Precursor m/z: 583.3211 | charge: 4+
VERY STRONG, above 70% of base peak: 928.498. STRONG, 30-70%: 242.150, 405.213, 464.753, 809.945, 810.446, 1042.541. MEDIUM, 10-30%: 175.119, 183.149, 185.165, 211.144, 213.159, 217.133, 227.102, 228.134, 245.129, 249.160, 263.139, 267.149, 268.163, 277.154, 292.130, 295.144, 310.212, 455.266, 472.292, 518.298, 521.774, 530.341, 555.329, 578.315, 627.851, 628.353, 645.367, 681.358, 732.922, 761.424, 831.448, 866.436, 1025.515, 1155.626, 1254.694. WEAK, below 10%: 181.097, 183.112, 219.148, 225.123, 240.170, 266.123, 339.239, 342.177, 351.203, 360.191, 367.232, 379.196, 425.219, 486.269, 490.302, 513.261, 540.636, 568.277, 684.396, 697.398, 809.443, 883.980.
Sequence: LQYLYQGPIVLNPWDQVKR
Confidence in the match: 0.99
Next best: none in contention
Formula: C110H168N28O28
Calculated monoisotopic mass: 2329.2583 Da
Share of listed intensity explained: 68%
Cleavages seen: 15 of 18
Order not shown by the fragments: L1-Q2, Q16-K18
Peak identities: 175.12 y1 +R, 530.34 y4 +QVK, 645.37 y5 +D, 831.45 y6 +W, 928.50 y7 +P, 464.75 y7^2, 1042.54 y8 +N, 521.77 y8^2, 1155.63 y9 +L, 578.32 y9^2, 1254.69 y10 +V, 627.85 y10^2, 684.40 y11^2 +I, 732.92 y12^2 +P, 761.42 y13^2 +G, 242.15 b2 +LQ, 405.21 b3 +Y, 518.30 b4 +L, 681.36 b5 +Y, 866.44 b7 +QG, 1025.52 y8-NH3, 513.26 y8-NH3^2, 225.12 b2-NH3, 490.30 a4, 183.15 int PI-CO, 185.17 int IV-CO, 211.14 int PI, 213.16 int IV, 228.13 int LN, 249.16 int YL-CO, 277.15 int YL, 292.13 int QY, 310.21 int PIV, 367.23 int GPIV, 568.28 int QYLY, 628.35 y10^2 iso1

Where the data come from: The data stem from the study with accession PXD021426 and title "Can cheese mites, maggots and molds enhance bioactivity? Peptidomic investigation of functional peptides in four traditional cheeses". Organisms in this study: Bos taurus and Ovis aries. Protein cleavage by trypsin. Instrument of acquisition: Q Exactive.